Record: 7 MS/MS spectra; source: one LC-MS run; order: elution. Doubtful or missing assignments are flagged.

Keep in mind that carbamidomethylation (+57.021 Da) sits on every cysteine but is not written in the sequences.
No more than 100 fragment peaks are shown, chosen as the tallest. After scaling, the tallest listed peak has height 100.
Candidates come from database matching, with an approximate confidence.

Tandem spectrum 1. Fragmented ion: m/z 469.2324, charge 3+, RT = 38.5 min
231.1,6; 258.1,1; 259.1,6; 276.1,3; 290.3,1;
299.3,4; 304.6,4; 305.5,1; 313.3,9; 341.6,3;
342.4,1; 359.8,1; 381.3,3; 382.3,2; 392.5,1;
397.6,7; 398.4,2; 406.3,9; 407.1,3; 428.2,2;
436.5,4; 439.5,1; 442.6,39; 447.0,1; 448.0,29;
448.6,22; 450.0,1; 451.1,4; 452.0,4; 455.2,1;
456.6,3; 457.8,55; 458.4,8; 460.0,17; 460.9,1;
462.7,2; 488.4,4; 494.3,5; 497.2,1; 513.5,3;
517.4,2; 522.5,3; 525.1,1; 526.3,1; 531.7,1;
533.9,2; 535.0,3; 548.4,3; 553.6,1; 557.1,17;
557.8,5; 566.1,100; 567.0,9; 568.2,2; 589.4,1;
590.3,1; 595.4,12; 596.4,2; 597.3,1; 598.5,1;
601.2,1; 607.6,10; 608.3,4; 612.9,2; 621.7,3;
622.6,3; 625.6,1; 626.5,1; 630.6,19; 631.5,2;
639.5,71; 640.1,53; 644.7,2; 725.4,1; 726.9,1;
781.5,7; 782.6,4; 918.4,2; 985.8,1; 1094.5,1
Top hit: KFPDHGETLSM(ox)K
P(correct): 0.99
Chemical formula: C61H96N16O20S
Mass error: +3.3 ppm
Matched intensity: 51%
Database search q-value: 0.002
Organism: Arabidopsis thaliana
Marked peaks: {"381.3": "y3", "494.3": "y4", "595.4": "y5", "781.5": "y7", "460.0": "y8(2+)", "517.4": "y9(2+)", "566.1": "y10(2+)", "639.5": "y11(2+)", "488.4": "b4", "313.3": "b5(2+)", "406.3": "b7(2+)", "513.5": "b9(2+)", "607.6": "b5-H2O", "608.3": "b5-NH3", "448.0": "b8-H2O(2+)", "557.1": "b10(2+) or y10-H2O(2+)", "630.6": "b11(2+) or y11-H2O(2+)", "596.4": "y5 isotope", "782.6": "y7 isotope"}

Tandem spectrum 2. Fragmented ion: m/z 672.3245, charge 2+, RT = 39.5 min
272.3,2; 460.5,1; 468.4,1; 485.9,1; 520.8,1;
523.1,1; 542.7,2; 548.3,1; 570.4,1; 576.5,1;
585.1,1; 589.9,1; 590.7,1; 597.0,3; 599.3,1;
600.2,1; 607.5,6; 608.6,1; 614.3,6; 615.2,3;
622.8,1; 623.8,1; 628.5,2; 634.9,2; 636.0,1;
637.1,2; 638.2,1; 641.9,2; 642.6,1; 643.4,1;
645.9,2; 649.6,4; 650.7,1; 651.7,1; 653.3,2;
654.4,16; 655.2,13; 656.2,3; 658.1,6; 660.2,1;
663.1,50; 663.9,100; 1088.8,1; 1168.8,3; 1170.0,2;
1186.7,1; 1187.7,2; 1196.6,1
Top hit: no reliable match

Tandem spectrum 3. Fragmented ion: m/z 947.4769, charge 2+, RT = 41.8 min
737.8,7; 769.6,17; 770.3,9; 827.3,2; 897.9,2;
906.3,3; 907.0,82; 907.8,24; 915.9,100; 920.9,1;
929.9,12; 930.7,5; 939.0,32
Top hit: QLDSSRVQSAM(ox)ASIAASR
P(correct): 0.60
Marked peaks: {"769.6": "y15(2+) or b7-NH3"}

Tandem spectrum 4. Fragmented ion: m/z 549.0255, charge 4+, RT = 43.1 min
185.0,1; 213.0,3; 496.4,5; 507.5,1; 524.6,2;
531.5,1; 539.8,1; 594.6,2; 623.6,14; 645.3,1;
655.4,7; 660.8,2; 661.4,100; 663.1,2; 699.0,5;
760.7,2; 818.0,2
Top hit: VLLSM(ox)NPDNYRYHEGLQK
P(correct): 0.90
Chemical formula: C96H149N27O30S
Mass error: +2.0 ppm
Matched intensity: 82%
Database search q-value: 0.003
Marked peaks: {"623.6": "y15(3+)", "661.4": "y16(3+)", "699.0": "y17(3+)", "213.0": "b2", "660.8": "b11(2+)"}

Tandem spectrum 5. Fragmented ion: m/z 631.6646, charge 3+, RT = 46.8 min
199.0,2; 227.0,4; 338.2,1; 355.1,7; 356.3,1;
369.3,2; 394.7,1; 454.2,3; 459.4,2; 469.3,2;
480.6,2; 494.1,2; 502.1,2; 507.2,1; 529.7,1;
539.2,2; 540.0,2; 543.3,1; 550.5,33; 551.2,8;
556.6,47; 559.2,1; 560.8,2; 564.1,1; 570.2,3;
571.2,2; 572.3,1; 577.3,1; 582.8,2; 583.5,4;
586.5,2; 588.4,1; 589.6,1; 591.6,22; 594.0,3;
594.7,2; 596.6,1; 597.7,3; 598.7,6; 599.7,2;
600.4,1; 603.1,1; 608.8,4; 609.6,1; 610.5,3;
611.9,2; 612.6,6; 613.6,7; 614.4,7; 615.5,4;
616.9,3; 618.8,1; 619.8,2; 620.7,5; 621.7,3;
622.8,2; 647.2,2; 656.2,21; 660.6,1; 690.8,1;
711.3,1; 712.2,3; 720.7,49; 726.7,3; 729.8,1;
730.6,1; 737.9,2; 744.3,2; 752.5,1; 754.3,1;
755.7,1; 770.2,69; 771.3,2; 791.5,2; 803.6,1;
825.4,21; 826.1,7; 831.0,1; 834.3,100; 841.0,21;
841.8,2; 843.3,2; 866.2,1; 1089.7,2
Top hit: LIQVEEPM(ox)AEASKYLR
P(correct): 0.99
Chemical formula: C83H137N21O27S
Mass error: +0.3 ppm
Matched intensity: 63%
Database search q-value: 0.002
Marked peaks: {"591.6": "y10(2+)", "656.2": "y11(2+)", "720.7": "y12(2+)", "770.2": "y13(2+)", "834.3": "y14(2+)", "556.6": "y14(3+)", "594.0": "y15(3+)", "227.0": "b2", "355.1": "b3", "454.2": "b4", "712.2": "b6", "199.0": "a2", "825.4": "y14-NH3(2+) or y14-H2O(2+)", "356.3": "b3 isotope"}

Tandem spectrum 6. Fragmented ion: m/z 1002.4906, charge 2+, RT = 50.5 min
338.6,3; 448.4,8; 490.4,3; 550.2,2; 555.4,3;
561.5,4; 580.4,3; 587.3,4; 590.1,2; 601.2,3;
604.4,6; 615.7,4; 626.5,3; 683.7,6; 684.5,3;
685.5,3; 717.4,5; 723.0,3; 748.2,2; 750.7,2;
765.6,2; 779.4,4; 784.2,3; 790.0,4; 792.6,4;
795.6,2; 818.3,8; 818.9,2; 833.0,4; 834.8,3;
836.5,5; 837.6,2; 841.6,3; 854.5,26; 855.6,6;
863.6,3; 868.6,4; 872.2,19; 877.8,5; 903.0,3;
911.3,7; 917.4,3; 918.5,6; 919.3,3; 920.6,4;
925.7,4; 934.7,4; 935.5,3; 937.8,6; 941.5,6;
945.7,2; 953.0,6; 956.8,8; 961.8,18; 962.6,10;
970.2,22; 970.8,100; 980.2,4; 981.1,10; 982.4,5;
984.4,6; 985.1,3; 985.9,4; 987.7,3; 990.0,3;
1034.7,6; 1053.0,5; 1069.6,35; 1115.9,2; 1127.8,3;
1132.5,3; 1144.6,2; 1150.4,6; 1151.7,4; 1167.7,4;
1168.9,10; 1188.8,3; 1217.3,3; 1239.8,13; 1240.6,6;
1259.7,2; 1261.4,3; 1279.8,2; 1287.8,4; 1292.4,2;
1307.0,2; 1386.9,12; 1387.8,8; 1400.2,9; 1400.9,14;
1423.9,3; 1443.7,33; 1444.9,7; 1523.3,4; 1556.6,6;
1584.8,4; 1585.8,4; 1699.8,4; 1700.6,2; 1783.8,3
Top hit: M(ox)NWIGFAVSQHLNANASK
P(correct): 0.98
Chemical formula: C88H134N26O26S
Mass error: -0.8 ppm
Matched intensity: 35%
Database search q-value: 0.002
Marked peaks: {"490.4": "y5", "604.4": "y6", "717.4": "y7", "854.5": "y8", "1069.6": "y10", "1168.9": "y11", "1239.8": "y12", "1386.9": "y13", "1443.7": "y14", "872.2": "y16(2+)", "448.4": "b3", "561.5": "b4", "765.6": "b6", "935.5": "b8", "1287.8": "b11", "1400.9": "b12", "1699.8": "b15", "601.2": "b5-NH3", "818.3": "b7-H2O", "918.5": "b8-NH3", "855.6": "y8 isotope", "919.3": "b8-NH3 isotope", "1387.8": "y13 isotope"}

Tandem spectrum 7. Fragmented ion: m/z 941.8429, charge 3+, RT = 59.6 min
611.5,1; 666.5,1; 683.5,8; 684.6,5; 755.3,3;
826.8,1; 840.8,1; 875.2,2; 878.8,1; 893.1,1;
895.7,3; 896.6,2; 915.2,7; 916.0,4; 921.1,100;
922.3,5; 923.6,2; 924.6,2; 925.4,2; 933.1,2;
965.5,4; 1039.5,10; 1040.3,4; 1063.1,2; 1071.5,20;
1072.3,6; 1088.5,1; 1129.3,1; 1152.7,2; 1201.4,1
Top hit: NALRIDPDNLEILRDLSLLQAQM(ox)R
P(correct): 0.60
Marked peaks: {"965.5": "y16(2+)", "1071.5": "y18(2+)", "683.5": "b6", "895.7": "b8", "684.6": "b6 isotope", "896.6": "b8 isotope"}

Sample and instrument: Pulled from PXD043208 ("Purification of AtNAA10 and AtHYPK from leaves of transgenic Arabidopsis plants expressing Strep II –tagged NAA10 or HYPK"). Organism(s): Arabidopsis thaliana. Strep II-tagged NAA10 (in Col-0 background) and HYPK (in hypk-3 mutant background) were expressed in transgenic Arabidopsis, and the tagged proteins were affinity-purified from leaves of six-week-old short-day soil-grown plants to identify interaction partners of the N-terminal acetyltransferase A complex by mass spectrometry. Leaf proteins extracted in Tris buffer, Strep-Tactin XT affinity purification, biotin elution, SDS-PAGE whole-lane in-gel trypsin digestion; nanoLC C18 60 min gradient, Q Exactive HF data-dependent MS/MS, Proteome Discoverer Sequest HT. Protease for the digest: trypsin. Instrument = Q Exactive HF; fragmentation = CID. Fragments were measured at unit resolution, so match them within 0.5 m/z.